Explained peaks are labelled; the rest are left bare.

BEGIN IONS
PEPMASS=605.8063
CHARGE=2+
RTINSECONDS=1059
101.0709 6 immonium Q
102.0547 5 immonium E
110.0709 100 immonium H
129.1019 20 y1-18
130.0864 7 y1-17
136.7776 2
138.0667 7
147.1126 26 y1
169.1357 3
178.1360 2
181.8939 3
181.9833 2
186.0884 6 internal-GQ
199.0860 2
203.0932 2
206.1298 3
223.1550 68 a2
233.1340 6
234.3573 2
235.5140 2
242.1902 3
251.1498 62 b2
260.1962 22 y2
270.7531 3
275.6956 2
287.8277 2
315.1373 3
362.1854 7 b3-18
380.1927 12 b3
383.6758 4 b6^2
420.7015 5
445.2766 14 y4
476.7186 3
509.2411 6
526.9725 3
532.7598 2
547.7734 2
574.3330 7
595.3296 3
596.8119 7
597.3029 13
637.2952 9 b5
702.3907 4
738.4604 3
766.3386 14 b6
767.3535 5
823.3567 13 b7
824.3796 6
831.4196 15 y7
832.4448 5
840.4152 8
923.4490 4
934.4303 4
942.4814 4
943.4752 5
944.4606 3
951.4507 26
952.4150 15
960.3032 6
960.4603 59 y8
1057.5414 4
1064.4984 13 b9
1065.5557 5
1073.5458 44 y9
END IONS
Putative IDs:
#1 HLEEQEGQLK 65%
#2 HLEQ(deam)QEGQLK 20%
#3 anything else 15%
Measured neutral mass: 1209.598 Da

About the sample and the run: Source organism: Homo sapiens. Protease: trypsin. Fragmentation used: HCD.